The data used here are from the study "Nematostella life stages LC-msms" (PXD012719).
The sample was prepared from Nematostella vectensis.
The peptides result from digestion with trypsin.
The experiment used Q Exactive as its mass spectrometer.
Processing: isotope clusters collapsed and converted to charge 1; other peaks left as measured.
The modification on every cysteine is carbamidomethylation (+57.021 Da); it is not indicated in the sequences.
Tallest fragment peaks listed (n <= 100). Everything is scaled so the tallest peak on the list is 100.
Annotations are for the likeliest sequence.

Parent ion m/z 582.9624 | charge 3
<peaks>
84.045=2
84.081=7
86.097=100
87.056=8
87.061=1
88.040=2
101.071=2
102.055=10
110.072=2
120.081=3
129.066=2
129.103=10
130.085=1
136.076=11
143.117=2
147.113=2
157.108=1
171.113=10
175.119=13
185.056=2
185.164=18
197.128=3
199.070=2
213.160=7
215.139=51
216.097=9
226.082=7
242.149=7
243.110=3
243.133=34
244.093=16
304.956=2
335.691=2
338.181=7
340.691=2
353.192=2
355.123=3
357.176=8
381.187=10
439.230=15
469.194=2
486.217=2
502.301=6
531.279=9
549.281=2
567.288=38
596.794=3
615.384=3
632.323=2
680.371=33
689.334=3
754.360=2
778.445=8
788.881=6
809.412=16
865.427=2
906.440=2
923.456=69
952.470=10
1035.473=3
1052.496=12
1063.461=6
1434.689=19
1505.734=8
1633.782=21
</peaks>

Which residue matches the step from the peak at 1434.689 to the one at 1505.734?
A gap of 71.045 fits alanine (A), residue mass 71.037.

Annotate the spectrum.
86.097 → imm. L/I
1633.782 → y16
1434.689 → y13
175.119 → y1
171.113 → b2
531.279 → y9++
1505.734 → y14
87.056 → imm. N
242.149 → b3
788.881 → y15++
596.794 → y10++
243.110 → int(AGN)
689.334 → y12++
143.117 → a2
632.323 → y11++
157.108 → y1-H2O

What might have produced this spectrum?
#1 LGAAGNAMPTSCVSVRR	99%